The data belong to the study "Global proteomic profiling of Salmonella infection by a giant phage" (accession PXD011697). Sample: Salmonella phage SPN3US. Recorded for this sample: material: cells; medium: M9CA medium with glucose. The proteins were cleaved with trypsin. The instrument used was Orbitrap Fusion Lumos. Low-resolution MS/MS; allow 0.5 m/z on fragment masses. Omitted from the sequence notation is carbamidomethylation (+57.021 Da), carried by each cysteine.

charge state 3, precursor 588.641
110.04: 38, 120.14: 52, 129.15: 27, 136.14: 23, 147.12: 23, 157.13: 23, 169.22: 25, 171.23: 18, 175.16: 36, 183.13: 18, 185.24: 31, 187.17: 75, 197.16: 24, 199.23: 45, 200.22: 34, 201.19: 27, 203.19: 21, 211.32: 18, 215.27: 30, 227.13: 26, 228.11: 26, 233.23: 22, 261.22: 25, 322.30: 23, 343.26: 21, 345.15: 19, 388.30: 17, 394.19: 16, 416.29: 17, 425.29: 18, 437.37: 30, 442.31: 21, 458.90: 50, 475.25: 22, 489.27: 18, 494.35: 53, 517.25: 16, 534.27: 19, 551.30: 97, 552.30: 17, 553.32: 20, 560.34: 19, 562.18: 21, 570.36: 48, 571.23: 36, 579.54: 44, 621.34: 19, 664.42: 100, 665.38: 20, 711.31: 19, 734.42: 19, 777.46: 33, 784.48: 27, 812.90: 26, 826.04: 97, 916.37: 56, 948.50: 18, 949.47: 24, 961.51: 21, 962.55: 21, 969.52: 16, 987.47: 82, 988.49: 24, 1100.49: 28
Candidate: unknown